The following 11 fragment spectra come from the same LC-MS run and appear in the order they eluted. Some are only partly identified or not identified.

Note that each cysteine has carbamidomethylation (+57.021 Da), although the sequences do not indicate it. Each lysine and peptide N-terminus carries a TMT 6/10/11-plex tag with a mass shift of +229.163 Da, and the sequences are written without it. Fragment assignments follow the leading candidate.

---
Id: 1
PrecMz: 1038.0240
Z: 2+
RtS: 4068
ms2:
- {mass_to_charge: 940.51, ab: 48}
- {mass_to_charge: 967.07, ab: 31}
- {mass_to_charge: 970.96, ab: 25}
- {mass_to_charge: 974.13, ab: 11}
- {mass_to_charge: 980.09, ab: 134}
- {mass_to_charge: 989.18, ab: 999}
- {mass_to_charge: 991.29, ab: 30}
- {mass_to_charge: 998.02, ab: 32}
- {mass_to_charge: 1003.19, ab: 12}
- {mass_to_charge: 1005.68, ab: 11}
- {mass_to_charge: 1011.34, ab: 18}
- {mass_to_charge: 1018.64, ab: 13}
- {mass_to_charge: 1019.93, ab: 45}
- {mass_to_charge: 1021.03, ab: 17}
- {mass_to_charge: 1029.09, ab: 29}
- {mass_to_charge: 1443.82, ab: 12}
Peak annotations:
mz,ion
989.18,precursor-H3PO4++
1029.09,precursor-H2O++
ID: TSTPVRS[Phospho]PGGSTMMK (prob. 30%); or TST[Phospho]PVRSPGGSTMMK (prob. 15%); or TS[Phospho]TPVRSPGGSTMMK (prob. 5%); or TSTPVRSPGGS[Phospho]TMMK (prob. 5%); or none of these (prob. 45%)
Localization is not certain.
Precursor neutral mass: 2074.033 Da

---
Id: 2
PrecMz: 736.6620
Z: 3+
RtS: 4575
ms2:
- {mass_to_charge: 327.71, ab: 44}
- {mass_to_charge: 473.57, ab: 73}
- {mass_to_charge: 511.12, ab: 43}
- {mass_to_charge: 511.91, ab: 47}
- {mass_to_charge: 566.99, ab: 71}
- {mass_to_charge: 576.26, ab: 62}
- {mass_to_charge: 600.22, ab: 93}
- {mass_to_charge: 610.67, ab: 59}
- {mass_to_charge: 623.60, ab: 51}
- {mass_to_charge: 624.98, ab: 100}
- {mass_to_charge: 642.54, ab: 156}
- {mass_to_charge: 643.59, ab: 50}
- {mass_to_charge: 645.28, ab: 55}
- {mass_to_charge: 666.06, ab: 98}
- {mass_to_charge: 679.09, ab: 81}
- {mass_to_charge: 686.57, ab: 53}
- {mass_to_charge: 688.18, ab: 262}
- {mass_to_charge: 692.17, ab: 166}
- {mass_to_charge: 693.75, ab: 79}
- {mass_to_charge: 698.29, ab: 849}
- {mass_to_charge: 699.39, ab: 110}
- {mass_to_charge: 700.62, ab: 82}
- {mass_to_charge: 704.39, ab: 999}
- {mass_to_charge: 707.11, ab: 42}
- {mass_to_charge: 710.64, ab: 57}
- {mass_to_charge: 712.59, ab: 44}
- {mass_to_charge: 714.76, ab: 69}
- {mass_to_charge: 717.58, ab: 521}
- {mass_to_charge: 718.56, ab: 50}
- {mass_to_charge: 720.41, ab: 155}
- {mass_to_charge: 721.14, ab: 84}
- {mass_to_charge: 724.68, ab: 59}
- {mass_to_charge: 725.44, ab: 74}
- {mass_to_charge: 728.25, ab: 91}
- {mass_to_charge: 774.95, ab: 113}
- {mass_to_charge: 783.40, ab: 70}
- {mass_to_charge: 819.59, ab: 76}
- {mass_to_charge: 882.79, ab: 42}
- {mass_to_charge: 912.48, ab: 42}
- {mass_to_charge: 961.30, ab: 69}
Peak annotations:
mz,ion
642.54,y5
624.98,y10++
725.44,y12++ +SL
511.91,y9-H3PO4++
576.26,y10-H3PO4++
774.95,b12-H2O++
783.40,b13-H3PO4++
704.39,precursor-H3PO4+++
643.59,y5 isotope
ID: RASQSSLES[Phospho]SS[Phospho]GPPCIR (prob. 15%); or RASQSSLESS[Phospho]S[Phospho]GPPCIR (prob. 15%); or RASQSSLES[Phospho]S[Phospho]SGPPCIR (prob. 15%); or RAS[Phospho]QSSLESSS[Phospho]GPPCIR (prob. 10%); or none of these (prob. 45%)
Localization is not certain.
Precursor neutral mass: 2206.964 Da

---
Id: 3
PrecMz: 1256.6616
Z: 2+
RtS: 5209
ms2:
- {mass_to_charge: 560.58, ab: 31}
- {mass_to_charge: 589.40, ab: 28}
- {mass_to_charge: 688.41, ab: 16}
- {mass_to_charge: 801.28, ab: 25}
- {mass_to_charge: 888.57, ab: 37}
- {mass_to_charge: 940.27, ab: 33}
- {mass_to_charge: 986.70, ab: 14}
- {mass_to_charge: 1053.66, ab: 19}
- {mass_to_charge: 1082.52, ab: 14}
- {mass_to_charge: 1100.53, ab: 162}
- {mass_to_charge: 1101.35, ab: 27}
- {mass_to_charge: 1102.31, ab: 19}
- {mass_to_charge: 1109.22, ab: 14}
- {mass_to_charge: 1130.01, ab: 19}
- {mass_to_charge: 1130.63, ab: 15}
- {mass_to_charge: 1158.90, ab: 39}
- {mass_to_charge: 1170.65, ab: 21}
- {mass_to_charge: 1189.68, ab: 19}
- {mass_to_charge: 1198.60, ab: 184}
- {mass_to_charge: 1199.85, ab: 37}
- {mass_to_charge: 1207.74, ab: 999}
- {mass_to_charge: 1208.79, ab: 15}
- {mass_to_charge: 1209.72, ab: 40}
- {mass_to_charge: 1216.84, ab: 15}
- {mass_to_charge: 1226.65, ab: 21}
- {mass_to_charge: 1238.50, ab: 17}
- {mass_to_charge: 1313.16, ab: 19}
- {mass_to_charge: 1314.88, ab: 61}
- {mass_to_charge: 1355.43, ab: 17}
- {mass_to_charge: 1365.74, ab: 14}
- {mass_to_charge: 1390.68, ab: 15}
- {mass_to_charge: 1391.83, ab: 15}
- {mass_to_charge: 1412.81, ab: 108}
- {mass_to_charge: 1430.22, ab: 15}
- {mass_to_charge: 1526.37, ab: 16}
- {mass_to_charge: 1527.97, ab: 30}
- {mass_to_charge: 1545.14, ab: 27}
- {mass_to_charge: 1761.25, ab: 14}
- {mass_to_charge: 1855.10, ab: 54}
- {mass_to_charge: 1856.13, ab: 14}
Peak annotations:
mz,ion
560.58,y3 +PSK
1412.81,y9
1527.97,y10 +D
589.40,b3 +TEE
801.28,b5 +VL
888.57,b6 +S
1100.53,b8 +PD
986.70,y5-H3PO4
1170.65,y7-H3PO4
1314.88,y9-H3PO4
1226.65,b10-H2O
1855.10,b14-H3PO4
1207.74,precursor-H3PO4++
1101.35,b8 isotope
1856.13,b14-H3PO4 isotope
ID: TEEVLSPDGSPSKS[Phospho]PSK (prob. 75%); or TEEVLSPDGS[Phospho]PSKSPSK (prob. 20%); or TEEVLSPDGSPS[Phospho]KSPSK (prob. 5%)
Localization is not certain.
Precursor neutral mass: 2511.309 Da

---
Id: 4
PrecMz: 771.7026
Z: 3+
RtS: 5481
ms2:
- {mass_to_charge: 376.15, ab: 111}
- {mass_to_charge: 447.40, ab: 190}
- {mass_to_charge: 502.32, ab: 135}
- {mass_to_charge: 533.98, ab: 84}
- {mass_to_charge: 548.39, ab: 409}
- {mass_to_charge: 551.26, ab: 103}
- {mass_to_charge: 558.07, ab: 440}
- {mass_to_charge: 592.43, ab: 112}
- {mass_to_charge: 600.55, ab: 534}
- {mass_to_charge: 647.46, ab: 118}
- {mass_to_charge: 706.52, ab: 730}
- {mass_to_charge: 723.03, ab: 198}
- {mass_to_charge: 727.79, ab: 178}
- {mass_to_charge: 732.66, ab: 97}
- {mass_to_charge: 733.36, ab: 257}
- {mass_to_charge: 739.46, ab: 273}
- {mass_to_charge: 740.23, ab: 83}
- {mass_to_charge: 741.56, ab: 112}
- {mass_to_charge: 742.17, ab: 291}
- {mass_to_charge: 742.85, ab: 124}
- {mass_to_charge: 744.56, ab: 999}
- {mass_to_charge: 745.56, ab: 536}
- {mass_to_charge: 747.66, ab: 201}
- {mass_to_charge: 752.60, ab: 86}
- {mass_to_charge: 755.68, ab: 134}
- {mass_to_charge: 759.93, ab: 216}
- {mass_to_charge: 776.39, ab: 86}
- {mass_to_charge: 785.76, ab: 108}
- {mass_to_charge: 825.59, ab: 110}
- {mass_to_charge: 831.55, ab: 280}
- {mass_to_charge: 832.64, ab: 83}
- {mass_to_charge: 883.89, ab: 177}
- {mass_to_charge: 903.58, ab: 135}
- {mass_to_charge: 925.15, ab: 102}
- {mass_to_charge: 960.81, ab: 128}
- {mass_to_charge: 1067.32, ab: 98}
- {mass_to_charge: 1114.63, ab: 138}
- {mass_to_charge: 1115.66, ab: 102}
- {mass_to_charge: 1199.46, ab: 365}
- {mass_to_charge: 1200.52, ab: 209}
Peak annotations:
mz,ion
447.40,y2 +AK
548.39,y3 +T
647.46,y4 +V
744.56,y5 +P
831.55,y6 +S
1114.63,y9 +PDA
558.07,y9++
1199.46,b8
600.55,b8++
706.52,b10++ +PD
742.17,b11++ +A
785.76,b12++ +S
551.26,b8-H3PO4++
776.39,b12-H2O++
925.15,b15-H2O++
739.46,precursor-H3PO4+++
745.56,y5 isotope
832.64,y6 isotope
1115.66,y9 isotope
1200.52,b8 isotope
ID: SHSS[Phospho]PS[Phospho]LNPDASPVTAK (prob. 35%); or SHS[Phospho]S[Phospho]PSLNPDASPVTAK (prob. 35%); or S[Phospho]HSS[Phospho]PSLNPDASPVTAK (prob. 10%); or SHS[Phospho]SPS[Phospho]LNPDASPVTAK (prob. 10%)
Localization is not certain.
Precursor neutral mass: 2312.086 Da

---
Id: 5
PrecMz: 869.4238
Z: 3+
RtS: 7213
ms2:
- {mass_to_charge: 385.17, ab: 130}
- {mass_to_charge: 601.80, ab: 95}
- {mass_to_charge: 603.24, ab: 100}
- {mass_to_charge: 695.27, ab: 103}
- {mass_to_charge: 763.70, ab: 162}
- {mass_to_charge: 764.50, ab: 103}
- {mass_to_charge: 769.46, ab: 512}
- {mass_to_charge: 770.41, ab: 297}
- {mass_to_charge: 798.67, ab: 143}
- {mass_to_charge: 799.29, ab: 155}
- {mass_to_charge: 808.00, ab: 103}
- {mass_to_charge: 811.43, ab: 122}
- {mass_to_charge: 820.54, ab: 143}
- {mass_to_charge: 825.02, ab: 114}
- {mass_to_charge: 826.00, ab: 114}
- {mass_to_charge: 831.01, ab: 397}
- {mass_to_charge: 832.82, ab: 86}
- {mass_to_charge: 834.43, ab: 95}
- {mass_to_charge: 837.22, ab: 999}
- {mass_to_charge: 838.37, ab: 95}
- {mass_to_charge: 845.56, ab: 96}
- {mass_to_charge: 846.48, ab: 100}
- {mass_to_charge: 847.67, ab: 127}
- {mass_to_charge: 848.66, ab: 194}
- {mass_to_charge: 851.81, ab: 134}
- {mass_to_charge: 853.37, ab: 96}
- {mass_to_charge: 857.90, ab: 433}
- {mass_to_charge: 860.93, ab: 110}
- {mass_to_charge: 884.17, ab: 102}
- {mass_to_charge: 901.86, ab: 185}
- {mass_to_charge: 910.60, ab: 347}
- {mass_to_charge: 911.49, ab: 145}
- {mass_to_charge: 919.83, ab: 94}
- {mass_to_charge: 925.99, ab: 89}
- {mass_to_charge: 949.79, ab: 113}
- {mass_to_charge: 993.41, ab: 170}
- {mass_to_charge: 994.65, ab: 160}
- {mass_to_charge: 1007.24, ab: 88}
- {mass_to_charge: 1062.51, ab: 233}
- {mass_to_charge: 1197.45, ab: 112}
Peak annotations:
mz,ion
769.46,y7
385.17,y7++
993.41,b7
919.83,b15++
853.37,y8-NH3
1062.51,b8-H2O
910.60,b15-H2O++
837.22,precursor-H3PO4+++
770.41,y7 isotope
ID: DVATS[Phospho]PISPTENNTTPPDALTR (prob. 45%); or DVAT[Phospho]SPISPTENNTTPPDALTR (prob. 5%); or DVATSPIS[Phospho]PTENNTTPPDALTR (prob. 5%); or none of these (prob. 45%)
Localization is not certain.
Precursor neutral mass: 2605.250 Da

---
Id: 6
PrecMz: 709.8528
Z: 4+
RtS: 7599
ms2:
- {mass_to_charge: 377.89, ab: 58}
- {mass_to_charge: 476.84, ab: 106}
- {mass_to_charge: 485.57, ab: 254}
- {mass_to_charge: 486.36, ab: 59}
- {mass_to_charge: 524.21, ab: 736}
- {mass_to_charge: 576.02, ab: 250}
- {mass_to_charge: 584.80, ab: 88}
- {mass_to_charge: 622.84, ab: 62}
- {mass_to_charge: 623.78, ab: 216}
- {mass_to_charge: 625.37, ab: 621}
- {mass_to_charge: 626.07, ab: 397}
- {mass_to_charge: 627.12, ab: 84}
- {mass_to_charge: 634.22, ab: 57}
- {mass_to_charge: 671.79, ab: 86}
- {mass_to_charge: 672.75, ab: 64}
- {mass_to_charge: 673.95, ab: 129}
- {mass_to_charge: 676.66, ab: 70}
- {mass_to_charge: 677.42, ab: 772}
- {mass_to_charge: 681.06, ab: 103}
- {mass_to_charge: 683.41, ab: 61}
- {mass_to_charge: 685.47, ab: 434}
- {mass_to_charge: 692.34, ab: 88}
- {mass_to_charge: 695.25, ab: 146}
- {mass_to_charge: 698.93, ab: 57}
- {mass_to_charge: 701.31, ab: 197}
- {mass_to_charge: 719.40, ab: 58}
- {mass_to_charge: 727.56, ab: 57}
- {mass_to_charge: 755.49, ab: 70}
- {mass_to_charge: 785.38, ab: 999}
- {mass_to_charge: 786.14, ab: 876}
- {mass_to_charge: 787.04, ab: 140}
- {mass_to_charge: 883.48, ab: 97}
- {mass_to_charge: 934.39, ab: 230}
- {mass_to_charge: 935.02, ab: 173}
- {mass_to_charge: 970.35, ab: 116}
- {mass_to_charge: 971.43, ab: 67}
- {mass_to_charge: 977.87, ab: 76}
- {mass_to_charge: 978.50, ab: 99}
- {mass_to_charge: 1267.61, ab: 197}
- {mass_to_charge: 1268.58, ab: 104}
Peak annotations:
mz,ion
524.21,y14+++
934.39,y17++ +PTV
977.87,y18++ +S
755.49,b4
883.48,b5 +Q
970.35,b6 +S
1267.61,b9 +PTV
584.80,b8++ or y16-H2O+++
785.38,y14++ or b5-H3PO4
685.47,precursor-H3PO4++++
971.43,b6 isotope
1268.58,b9 isotope
ID: TS[Phospho]PCQSPTVPEYSAPSLPIRPSR (prob. 50%); or TSPCQS[Phospho]PTVPEYSAPSLPIRPSR (prob. 5%); or none of these (prob. 45%)
Localization is not certain.
Precursor neutral mass: 2835.382 Da

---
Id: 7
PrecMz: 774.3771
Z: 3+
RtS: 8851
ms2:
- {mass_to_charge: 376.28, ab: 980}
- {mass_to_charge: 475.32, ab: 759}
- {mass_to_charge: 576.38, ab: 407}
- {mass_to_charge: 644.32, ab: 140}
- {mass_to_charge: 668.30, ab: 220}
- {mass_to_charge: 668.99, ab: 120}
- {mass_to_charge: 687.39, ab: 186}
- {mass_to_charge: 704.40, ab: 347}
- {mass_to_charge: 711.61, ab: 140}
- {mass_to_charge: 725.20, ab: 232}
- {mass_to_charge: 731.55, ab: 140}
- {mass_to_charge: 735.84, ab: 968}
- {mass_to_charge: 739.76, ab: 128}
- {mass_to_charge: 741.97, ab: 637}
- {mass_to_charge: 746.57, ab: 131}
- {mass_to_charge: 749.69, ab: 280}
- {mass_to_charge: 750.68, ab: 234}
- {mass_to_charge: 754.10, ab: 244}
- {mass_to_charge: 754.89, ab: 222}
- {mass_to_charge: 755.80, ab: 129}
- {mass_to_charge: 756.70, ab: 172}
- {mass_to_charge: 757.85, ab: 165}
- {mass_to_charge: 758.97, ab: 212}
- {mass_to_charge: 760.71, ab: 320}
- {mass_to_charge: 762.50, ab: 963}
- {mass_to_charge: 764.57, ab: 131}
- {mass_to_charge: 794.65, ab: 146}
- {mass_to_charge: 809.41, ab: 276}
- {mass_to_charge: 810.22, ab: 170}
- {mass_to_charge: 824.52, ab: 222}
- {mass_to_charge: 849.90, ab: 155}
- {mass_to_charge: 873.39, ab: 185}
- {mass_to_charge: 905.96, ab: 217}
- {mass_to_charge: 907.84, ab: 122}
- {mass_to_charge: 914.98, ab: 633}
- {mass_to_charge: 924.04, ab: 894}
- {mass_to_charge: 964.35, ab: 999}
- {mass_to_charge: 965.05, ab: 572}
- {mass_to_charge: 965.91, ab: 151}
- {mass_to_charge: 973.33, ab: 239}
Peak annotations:
mz,ion
376.28,y1 +K
475.32,y2 +V
576.38,y3 +T
704.40,y4 +Q
644.32,b5
809.41,b14++
873.39,b15++ +Q
924.04,b16++ +T
973.33,b17++ +V
687.39,y4-NH3
668.30,b12-H3PO4++
824.52,b15-H3PO4++
914.98,b16-H2O++
964.35,b17-H2O++
741.97,precursor-H3PO4+++
ID: GQGTAS[Phospho]PGSVS[Phospho]DLAQTVK (prob. 40%); or GQGTAS[Phospho]PGS[Phospho]VSDLAQTVK (prob. 25%); or GQGTASPGS[Phospho]VS[Phospho]DLAQTVK (prob. 20%); or none of these (prob. 15%)
Localization is not certain.
Precursor neutral mass: 2320.109 Da

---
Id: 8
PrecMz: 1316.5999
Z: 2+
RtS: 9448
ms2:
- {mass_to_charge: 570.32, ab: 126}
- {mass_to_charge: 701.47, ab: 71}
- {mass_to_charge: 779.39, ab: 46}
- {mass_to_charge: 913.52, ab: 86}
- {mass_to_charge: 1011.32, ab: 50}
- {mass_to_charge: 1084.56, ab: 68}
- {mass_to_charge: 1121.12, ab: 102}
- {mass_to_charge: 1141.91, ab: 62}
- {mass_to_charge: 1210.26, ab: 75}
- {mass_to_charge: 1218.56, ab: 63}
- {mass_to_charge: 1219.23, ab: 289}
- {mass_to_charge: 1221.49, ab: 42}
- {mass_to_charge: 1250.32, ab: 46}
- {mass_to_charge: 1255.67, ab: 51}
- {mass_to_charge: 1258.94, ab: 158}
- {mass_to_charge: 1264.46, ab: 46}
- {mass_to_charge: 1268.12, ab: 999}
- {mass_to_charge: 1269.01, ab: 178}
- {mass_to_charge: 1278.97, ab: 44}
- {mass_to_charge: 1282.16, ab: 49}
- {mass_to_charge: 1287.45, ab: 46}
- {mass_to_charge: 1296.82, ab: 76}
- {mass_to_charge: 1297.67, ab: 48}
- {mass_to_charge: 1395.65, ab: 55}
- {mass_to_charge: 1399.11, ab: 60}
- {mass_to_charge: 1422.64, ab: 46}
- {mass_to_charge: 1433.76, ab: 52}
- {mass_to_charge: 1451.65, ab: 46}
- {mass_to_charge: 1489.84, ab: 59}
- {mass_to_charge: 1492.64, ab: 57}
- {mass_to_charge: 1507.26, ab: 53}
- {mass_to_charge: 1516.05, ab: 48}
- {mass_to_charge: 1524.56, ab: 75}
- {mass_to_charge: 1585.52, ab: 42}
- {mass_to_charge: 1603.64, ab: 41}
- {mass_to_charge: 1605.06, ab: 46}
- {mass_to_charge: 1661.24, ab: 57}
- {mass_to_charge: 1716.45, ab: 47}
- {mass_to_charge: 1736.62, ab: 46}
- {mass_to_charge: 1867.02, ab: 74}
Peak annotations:
mz,ion
701.47,y4
1084.56,y7 +SES[Phospho]
1395.65,y10 +VPD
1492.64,y11 +P
1011.32,b7
1433.76,b11
1603.64,y12-H2O
1867.02,y15-H3PO4
570.32,b4-H3PO4
913.52,b7-H3PO4
ID: ASLS[Phospho]PMDEPVPDSES[Phospho]PVEK (prob. 70%); or AS[Phospho]LSPMDEPVPDSES[Phospho]PVEK (prob. 15%); or ASLS[Phospho]PMDEPVPDS[Phospho]ESPVEK (prob. 10%)
Localization is not certain.
Precursor neutral mass: 2631.185 Da

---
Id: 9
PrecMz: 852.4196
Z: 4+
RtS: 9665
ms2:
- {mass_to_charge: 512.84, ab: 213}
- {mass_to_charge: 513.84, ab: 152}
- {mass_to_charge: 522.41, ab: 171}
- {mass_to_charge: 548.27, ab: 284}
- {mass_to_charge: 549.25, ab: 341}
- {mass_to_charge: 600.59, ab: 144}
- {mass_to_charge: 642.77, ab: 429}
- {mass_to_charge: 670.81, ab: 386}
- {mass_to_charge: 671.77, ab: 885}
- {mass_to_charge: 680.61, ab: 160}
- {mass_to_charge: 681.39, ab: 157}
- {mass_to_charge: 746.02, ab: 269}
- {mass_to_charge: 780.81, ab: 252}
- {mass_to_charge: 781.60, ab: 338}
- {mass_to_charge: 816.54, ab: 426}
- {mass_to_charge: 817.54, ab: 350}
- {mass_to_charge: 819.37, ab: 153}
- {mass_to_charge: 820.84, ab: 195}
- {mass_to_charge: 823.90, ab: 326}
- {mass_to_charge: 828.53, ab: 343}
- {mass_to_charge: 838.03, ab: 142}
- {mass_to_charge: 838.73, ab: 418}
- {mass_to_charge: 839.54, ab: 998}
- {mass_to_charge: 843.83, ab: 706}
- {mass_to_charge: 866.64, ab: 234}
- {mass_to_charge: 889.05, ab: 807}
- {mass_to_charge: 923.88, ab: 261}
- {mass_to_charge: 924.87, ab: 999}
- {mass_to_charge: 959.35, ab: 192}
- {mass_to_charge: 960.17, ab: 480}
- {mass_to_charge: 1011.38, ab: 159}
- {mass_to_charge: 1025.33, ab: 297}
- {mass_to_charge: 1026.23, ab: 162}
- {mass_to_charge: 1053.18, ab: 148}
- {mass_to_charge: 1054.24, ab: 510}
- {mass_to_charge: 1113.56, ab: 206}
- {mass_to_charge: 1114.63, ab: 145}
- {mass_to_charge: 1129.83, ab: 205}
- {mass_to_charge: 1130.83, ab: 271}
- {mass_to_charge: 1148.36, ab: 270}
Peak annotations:
mz,ion
923.88,y15++
959.35,y16++ +A
1113.56,b9
780.81,b14++
816.54,b15++ +A
1114.63,b9 isotope
ID: SPPVAMETASTGMAAVPDALDHSPSST[Phospho]LK (prob. 30%); or SPPVAMETASTGMAAVPDALDHSPSS[Phospho]TLK (prob. 25%); or SPPVAMETASTGMAAVPDALDHSPS[Phospho]STLK (prob. 20%); or SPPVAMETASTGMAAVPDALDHS[Phospho]PSSTLK (prob. 10%)
Localization is not certain.
Precursor neutral mass: 3405.649 Da

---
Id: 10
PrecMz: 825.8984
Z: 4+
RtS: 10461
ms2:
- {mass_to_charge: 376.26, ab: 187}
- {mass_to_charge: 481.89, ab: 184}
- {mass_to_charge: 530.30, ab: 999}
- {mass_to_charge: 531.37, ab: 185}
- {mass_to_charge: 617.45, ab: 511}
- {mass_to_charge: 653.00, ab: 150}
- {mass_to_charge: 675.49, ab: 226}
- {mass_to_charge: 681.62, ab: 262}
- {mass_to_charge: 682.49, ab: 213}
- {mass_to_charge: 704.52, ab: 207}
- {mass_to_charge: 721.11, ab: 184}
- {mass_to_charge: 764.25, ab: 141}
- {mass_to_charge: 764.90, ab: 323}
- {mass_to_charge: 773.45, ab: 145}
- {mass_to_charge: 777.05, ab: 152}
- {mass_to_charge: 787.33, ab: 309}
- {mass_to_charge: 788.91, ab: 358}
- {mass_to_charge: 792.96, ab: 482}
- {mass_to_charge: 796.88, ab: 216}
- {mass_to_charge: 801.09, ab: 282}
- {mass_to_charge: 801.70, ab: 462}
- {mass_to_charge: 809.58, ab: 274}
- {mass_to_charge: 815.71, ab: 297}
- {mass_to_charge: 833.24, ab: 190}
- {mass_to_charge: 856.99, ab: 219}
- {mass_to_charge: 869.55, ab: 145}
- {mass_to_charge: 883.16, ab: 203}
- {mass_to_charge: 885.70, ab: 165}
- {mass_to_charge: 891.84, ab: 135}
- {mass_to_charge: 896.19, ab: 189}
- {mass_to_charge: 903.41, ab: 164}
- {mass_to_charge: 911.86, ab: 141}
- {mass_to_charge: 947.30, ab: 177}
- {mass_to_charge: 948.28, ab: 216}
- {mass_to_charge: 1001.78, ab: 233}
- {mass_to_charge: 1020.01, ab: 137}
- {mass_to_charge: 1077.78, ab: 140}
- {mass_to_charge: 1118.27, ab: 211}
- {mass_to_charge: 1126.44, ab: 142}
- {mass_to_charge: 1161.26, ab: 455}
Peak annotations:
mz,ion
376.26,y1 +K
530.30,y3 +PG
617.45,y4 +S
764.25,y5 +F
481.89,y7++ +PT
948.28,b6
787.33,b13++
1126.44,b19++
1077.78,b19-H3PO4++
1161.26,b20-H2O++
815.71,y13++ or y14-H3PO4++
801.70,precursor-H3PO4++++
531.37,y3 isotope
ID: GYSYFTGSSPPLSPST[Phospho]PSESPTFSPGK (prob. 25%); or GYSYFTGSSPPLS[Phospho]PSTPSESPTFSPGK (prob. 15%); or GYSYFTGSS[Phospho]PPLSPSTPSESPTFSPGK (prob. 15%); or GYSYFTGSSPPLSPSTPSES[Phospho]PTFSPGK (prob. 10%); or none of these (prob. 35%)
Localization is not certain.
Precursor neutral mass: 3299.564 Da

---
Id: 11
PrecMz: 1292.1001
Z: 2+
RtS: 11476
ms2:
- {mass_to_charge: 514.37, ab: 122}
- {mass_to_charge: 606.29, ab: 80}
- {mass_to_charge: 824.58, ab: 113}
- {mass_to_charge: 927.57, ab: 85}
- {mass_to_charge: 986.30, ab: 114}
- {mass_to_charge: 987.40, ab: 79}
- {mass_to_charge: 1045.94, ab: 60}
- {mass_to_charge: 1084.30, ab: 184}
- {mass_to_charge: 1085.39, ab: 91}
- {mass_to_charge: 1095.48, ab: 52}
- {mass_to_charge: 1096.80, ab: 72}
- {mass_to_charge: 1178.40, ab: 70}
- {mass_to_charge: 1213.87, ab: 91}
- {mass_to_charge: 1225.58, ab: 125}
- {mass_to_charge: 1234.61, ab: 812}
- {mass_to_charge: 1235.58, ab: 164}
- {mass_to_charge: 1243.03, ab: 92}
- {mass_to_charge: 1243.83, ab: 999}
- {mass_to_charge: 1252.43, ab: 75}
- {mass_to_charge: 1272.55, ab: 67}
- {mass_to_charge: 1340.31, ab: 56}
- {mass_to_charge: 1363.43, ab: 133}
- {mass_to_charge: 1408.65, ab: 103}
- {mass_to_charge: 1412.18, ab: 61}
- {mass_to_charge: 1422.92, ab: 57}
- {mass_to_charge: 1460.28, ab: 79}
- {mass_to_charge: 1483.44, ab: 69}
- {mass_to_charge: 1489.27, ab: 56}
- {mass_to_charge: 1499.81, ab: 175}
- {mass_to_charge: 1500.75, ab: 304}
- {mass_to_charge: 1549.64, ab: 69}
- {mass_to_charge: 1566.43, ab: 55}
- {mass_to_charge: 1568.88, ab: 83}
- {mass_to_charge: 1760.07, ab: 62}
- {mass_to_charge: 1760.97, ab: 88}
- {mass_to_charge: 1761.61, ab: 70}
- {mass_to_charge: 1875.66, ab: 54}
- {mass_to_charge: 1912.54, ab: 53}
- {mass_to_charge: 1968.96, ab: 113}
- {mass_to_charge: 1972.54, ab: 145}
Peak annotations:
mz,ion
606.29,y3 +MVK
1095.48,y8
1499.81,y12
1760.07,y14 +ME
824.58,b6
1084.30,b8 +ME
514.37,b4-H3PO4
986.30,b8-H3PO4
1243.03,precursor-H3PO4++
987.40,b8-H3PO4 isotope
1085.39,b8 isotope
ID: GASS[Phospho]PDMEPSYGGGLFDMVK (prob. 75%); or GAS[Phospho]SPDMEPSYGGGLFDMVK (prob. 10%)
Localization is not certain.
Precursor neutral mass: 2582.186 Da

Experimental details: The specimen is from Mus musculus. Conditions of this sample: material: striatum; treatment: L-DOPA; extract: phosphopeptide enrichment (Fe-NTA). Proteolytic enzyme: trypsin. Instrument: Orbitrap Fusion, CID. Fragment masses are of low resolution, good to about 0.5 m/z.